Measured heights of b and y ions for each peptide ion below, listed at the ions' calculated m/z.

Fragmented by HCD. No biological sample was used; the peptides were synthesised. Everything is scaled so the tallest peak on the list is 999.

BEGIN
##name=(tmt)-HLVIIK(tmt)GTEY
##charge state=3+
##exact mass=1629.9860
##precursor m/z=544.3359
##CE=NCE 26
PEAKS
182.081=100 y1+
240.660=50 b2++
290.194=250 b3++
311.124=60 y2+
346.736=270 b4++
367.229=90 b1+
403.279=40 b5++
412.171=20 y3+
469.193=50 y4+
470.271=30 y6++
480.313=270 b2+
526.813=50 y7++
579.382=549 b3+
581.907=999 b6++
610.418=200 b7++
660.942=400 b8++
692.466=310 b4+
725.463=430 b9++
805.550=30 b5+
826.451=310 y5+
939.535=240 y6+
1052.619=140 y7+
END

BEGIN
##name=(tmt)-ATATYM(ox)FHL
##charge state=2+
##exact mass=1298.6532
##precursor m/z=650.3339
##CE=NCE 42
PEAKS
269.161=729 y2+
301.207=240 b1+
402.255=240 b2+
416.229=60 y3+
473.292=410 b3+
563.265=10 y4+
574.340=999 b4+
737.403=819 b5+
884.439=140 b6+
1031.507=20 b7+
END

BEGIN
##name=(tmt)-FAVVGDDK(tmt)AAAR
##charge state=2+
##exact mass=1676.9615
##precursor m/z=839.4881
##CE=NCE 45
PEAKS
175.119=420 y1+
246.156=60 y2+
317.193=70 y3+
377.239=829 b1+
388.230=110 y4+
448.276=999 b2+
547.344=380 b3+
646.413=120 b4+
703.434=90 b5+
745.488=569 y5+
818.461=90 b6+
860.515=260 y6+
933.488=100 b7+
975.542=50 y7+
1032.564=60 y8+
1131.632=80 y9+
1230.700=40 y10+
END

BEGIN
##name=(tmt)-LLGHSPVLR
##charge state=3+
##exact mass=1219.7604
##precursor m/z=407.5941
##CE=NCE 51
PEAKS
175.119=533 y1+
288.203=111 y2+
343.254=999 b1+
387.271=111 y3+
456.338=422 b2+
484.324=111 y4+
513.360=355 b3+
571.356=22 y5+
END

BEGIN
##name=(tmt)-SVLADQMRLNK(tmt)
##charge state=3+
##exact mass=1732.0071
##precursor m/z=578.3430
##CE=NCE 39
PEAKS
317.202=322 b1+
376.276=372 y1+
380.256=34 y4++
416.271=390 b2+
445.776=34 y5++
490.319=423 y2+
509.805=999 y6++
529.355=372 b3+
565.813=68 b8++
567.319=68 y7++
600.392=305 b4+
602.837=51 y8++
603.403=356 y3+
659.379=85 y9++
679.377=34 b10++
708.913=68 y10++
715.419=711 b5+
843.477=135 b6+
974.518=34 b7+
END

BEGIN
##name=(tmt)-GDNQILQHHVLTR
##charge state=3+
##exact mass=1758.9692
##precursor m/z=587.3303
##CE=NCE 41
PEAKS
175.119=310 y1+
276.167=70 y2+
287.192=60 b1+
313.193=100 y5++
381.722=60 y6++
389.251=180 y3+
402.219=250 b2+
488.319=300 y4+
516.262=330 b3+
568.307=20 b8++
625.378=450 y5+
636.836=10 b9++
644.320=999 b4+
757.404=370 b5+
762.437=260 y6+
870.488=180 b6+
890.495=150 y7+
998.547=120 b7+
1003.580=130 y8+
1116.664=20 y9+
1135.606=10 b8+
END

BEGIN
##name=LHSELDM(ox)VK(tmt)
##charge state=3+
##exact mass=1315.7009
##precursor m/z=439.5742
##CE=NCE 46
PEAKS
251.150=719 b2+
338.182=150 b3+
376.276=999 y1+
467.225=130 b4+
475.344=270 y2+
580.309=40 b5+
695.336=40 b6+
END

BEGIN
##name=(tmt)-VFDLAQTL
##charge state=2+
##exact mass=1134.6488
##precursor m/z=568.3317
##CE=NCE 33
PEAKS
132.102=120 y1+
233.150=519 y2+
329.239=80 b1+
361.208=20 y3+
476.307=50 b2+
591.334=659 b3+
704.418=969 b4+
775.455=999 b5+
903.514=460 b6+
1004.561=20 b7+
END